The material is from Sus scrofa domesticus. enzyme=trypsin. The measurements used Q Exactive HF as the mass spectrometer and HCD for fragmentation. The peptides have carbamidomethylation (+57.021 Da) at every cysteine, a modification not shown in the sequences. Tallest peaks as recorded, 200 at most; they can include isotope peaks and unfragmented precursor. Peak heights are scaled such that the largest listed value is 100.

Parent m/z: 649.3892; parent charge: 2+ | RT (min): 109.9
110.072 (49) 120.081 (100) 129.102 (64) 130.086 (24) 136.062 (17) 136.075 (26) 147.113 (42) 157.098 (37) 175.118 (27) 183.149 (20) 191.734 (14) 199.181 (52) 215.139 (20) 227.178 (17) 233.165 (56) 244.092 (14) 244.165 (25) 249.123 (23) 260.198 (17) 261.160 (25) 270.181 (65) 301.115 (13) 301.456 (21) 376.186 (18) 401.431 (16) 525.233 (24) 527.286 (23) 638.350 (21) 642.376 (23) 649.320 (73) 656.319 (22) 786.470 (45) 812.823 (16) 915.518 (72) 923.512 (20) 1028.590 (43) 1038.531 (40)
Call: GVIIEGDQLLIK
Confidence: 0.99
Theoretical neutral mass: 1296.7653 Da; Backbone bonds with an ion: 6 of 11; Precursor neutral mass: 1296.764 Da; Residues whose order the peaks leave open: G1-V2, G6-L10
Fragment assignments:
ion	m/z
a2	129.102
y1-NH3	130.086
y1	147.113
b2	157.098
y2	260.198
b3	270.181
internal GDQ	301.115
y7	786.470
y8	915.518
y9	1028.590